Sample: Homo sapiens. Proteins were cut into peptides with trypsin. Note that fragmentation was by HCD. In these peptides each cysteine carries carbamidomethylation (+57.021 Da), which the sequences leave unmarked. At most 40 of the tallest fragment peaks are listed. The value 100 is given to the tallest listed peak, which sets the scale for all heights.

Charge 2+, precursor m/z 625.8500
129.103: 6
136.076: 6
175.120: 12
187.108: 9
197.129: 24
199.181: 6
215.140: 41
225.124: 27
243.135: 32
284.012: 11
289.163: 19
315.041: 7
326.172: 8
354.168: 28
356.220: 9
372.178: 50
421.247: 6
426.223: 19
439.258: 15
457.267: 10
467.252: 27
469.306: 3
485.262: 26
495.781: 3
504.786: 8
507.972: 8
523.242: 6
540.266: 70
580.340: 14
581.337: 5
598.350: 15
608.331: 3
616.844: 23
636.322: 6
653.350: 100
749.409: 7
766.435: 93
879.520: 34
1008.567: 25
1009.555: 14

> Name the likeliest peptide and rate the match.
ELEIIINHNR [almost certain, 99%]

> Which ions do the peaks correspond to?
[(175.120, "y_1"), (215.140, "a_2"), (225.124, "b_2-H2O"), (243.135, "b_2"), (289.163, "y_2"), (354.168, "b_3-H2O"), (356.220, "int. LEI"), (372.178, "b_3"), (426.223, "y_3"), (457.267, "a_4"), (467.252, "b_4-H2O"), (469.306, "int. LEII"), (485.262, "b_4"), (495.781, "y_8-H2O^2"), (504.786, "y_8^2"), (523.242, "y_4-NH3"), (540.266, "y_4"), (580.340, "b_5-H2O"), (598.350, "b_5"), (616.844, "p-H2O^2"), (636.322, "y_5-NH3"), (653.350, "y_5"), (749.409, "y_6-NH3"), (766.435, "y_6"), (879.520, "y_7"), (1008.567, "y_8")]

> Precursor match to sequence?
The expected m/z is 625.8462, making the error +6.0 ppm.

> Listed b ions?
b2, b3, b4 and b5.

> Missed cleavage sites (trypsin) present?
Missed sites: 0.